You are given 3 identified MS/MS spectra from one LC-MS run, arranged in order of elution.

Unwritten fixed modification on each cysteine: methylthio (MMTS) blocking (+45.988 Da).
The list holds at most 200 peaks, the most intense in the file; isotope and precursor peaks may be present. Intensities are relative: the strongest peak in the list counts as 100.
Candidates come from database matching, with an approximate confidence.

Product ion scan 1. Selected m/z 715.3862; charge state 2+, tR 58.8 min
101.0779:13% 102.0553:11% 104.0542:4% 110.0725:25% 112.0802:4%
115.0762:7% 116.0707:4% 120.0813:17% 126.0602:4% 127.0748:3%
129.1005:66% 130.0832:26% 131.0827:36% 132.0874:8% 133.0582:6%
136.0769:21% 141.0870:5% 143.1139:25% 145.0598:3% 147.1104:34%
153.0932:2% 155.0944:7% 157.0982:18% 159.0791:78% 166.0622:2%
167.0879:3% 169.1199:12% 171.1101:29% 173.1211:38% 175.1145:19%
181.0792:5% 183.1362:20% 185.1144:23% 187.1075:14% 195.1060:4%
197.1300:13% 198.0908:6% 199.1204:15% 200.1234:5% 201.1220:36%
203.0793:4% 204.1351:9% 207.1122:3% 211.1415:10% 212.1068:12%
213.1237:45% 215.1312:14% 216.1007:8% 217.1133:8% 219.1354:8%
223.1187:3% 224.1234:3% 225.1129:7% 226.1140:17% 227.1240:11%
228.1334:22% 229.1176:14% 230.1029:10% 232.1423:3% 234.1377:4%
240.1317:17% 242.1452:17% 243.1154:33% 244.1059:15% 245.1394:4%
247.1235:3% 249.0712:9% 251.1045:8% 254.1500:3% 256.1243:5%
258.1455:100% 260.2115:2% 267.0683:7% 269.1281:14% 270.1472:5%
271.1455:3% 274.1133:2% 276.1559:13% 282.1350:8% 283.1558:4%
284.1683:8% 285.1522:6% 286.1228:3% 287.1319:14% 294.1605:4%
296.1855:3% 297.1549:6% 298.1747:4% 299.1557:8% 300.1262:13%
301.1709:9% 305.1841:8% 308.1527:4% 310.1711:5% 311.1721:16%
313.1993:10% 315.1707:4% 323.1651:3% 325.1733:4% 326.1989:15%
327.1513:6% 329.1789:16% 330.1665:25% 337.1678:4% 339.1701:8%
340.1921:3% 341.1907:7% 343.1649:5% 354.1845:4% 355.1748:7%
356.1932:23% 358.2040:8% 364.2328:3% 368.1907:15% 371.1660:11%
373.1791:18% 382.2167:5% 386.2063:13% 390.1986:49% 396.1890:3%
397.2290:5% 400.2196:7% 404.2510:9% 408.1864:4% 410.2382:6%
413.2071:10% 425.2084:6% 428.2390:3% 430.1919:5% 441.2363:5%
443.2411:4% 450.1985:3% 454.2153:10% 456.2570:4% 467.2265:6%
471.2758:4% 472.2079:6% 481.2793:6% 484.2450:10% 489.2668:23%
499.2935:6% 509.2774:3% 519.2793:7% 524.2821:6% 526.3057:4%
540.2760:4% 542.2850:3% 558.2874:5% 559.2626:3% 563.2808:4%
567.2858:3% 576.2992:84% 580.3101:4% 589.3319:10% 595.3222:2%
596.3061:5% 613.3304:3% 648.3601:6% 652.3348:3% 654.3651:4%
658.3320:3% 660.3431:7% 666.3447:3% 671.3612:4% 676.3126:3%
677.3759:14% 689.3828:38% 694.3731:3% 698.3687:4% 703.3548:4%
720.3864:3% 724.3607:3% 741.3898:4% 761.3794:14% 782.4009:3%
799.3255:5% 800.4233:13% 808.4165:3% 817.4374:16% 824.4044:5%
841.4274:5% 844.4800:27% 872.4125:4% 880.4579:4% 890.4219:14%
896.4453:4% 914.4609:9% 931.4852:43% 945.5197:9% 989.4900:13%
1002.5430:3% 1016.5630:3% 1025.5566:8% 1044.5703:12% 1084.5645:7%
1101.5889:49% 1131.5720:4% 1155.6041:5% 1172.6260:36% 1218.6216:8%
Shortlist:
#1 SAVAGLNQISVNEK	99%
PTMs: none
Calculated monoisotopic mass: 1428.7573 Da
Mass error: +0.4 ppm
Cleavages seen: 12 of 13
Annotation:
258.1455: b3
576.2992: y5
159.0791: b2
1101.5889: y10
390.1986: y3
931.4852: y8
689.3828: y6
131.0827: a2
201.1220: int IS
1172.6260: y11
147.1104: y1
489.2668: y4
356.1932: int LNQ
228.1334: int LN
240.1317: b3-H2O
817.4374: y7
329.1789: b4
311.1721: b4-H2O
368.1907: b5-H2O
187.1075: int SV
276.1559: y2
386.2063: b5
800.4233: y7-NH3
1044.5703: y9
102.0553: imm E
914.4609: y8-NH3
132.0874: a2 isotope
400.2196: y7-H2O++
1084.5645: y10-NH3
481.2793: b6-H2O
499.2935: b6
558.2874: y5-H2O
1155.6041: y11-NH3
596.3061: b7-NH3
430.1919: int SVNE
741.3898: b8
613.3304: b7
724.3607: b8-NH3
595.3222: b7-H2O

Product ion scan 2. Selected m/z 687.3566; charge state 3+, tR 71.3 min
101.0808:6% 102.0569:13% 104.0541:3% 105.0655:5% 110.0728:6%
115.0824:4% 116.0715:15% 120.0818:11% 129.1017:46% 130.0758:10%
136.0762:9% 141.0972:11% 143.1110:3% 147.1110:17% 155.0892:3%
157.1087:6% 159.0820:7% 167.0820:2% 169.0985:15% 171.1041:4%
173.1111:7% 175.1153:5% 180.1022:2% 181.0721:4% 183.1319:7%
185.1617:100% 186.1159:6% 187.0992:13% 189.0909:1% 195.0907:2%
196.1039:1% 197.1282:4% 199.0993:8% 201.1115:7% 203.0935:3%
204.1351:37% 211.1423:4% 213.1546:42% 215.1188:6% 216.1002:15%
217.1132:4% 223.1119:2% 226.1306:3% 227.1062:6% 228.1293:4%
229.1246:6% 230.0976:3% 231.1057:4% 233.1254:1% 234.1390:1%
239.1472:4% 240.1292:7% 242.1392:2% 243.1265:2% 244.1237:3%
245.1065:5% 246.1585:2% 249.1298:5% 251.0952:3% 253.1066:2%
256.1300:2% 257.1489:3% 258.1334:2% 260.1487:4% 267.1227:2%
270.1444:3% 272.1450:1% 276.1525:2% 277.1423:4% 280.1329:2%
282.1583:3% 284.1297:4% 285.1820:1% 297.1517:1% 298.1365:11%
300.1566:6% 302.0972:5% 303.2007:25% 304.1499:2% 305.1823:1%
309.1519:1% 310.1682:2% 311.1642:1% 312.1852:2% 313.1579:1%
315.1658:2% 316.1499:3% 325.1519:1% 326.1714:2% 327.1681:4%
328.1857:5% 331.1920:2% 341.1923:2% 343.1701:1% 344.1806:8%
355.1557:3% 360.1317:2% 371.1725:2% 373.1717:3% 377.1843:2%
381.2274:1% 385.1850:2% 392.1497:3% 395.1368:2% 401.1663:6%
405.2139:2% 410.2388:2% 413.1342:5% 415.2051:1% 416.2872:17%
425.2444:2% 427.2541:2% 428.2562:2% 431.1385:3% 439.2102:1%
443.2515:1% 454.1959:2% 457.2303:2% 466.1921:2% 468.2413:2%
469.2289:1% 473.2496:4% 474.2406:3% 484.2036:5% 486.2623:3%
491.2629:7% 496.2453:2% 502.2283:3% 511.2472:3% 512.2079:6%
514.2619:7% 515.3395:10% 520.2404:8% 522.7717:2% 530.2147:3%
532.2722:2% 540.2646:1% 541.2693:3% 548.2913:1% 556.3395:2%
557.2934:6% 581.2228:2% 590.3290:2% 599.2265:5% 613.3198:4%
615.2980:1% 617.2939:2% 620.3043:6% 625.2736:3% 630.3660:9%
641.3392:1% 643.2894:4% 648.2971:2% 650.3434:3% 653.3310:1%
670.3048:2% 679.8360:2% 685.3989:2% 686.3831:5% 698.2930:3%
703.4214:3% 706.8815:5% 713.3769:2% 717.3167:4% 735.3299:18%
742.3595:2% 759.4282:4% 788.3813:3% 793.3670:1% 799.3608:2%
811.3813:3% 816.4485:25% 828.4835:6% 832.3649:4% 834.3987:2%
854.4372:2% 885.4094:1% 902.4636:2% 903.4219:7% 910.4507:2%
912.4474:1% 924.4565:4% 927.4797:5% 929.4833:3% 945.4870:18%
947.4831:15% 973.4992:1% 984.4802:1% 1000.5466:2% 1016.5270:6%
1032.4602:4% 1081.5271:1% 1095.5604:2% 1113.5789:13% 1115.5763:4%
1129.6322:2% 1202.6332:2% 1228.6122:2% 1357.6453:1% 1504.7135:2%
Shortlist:
#1 LVSQKFEDPAEGEDVLVGK	99%
PTMs: none
Calculated monoisotopic mass: 2059.0474 Da
Mass error: +0.3 ppm
Cleavages seen: 14 of 18
Annotation:
185.1617: a2
129.1017: y1-H2O
204.1351: y2
303.2007: y3
816.4485: y8
945.4870: y9
416.2872: y4
147.1110: y1
947.4831: b8
1113.5789: y11
120.0818: imm F
520.2404: int KFED
514.2619: b9-NH3++
491.2629: int SQKF
557.2934: y11++
1016.5270: y10
401.1663: int GEDV
484.2036: int PAEGE
927.4797: y9-H2O
302.0972: int GED
328.1857: int DVL
924.4565: y17++
1115.5763: b10
473.2496: y9++
759.4282: y7
929.4833: b8-H2O
431.1385: int EGED
474.2406: b8++
703.4214: b6
428.2562: b4
685.3989: b6-H2O
457.2303: int EDVL
1228.6122: y12
405.2139: int KFE
315.1658: int VSQ
556.3395: b5
427.2541: int DVLV
410.2388: b4-H2O
522.7717: b9++
1504.7135: y14
1095.5604: y11-H2O
1357.6453: y13
548.2913: y11-H2O++

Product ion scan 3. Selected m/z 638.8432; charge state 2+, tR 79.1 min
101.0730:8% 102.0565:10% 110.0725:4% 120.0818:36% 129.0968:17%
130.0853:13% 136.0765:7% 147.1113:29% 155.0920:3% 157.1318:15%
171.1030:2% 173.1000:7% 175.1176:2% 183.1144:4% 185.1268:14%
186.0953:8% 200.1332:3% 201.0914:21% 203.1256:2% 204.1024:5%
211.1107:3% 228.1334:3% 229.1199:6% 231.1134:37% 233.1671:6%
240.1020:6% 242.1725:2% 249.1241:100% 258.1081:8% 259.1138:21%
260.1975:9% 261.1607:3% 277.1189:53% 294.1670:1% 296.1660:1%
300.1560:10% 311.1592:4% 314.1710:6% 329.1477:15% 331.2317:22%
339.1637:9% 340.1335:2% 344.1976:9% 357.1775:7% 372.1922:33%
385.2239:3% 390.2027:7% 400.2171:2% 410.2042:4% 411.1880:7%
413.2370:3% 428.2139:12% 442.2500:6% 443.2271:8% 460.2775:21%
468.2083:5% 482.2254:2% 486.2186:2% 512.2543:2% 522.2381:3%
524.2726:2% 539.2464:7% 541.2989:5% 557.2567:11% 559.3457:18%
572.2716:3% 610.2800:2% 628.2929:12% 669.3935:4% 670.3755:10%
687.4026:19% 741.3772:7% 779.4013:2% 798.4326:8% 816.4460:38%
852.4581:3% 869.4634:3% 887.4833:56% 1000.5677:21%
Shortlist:
#1 EFLAEQVEAIK	99%
PTMs: none
Calculated monoisotopic mass: 1275.6711 Da
Mass error: +0.6 ppm
Cleavages seen: 9 of 10
Annotation:
249.1241: a2
887.4833: y8
277.1189: b2
816.4460: y7
120.0818: imm F
372.1922: b3-H2O
147.1113: y1
331.2317: y3
460.2775: y4
1000.5677: y9
687.4026: y6
559.3457: y5
329.1477: int AEQ
157.1318: int LA-CO
185.1268: int LA
130.0853: y1-NH3
428.2139: int AEQV
102.0565: a1
300.1560: int VEA
670.3755: y6-NH3
260.1975: y2
339.1637: int EQV-H2O
798.4326: y7-H2O
443.2271: b4-H2O
258.1081: int EQ
390.2027: b3
357.1775: int EQV
233.1671: int FL-CO
229.1199: int VE
314.1710: int LAE
669.3935: y6-H2O
228.1334: int QV
572.2716: b5-H2O
261.1607: int FL
869.4634: y8-H2O
413.2370: int VEAI
400.2171: y7-NH3++
486.2186: int EQVE

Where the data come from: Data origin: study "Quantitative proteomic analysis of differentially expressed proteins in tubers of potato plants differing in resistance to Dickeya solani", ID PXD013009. Sample from Solanum tuberosum. The study compares tuber proteomes of potato cultivars and diploid Solanum hybrid clones that are highly resistant or susceptible to the soft-rot bacterium Dickeya solani. Tubers were wounded and inoculated with bacteria, mock-inoculated with water, or left intact, and sampled 8 hours later for label-free proteomics. Lyophilized tuber tissue solubilized in ammonium bicarbonate/SDS, acetone precipitated, Lys-C and trypsin digested; nanoACQUITY BEH C18 nano-LC (5-35% acetonitrile, 180 min) coupled to Q Exactive, data-dependent MS/MS. The sample: material: tuber tissue. Digestion was done with trypsin. Analysis was carried out on Q Exactive.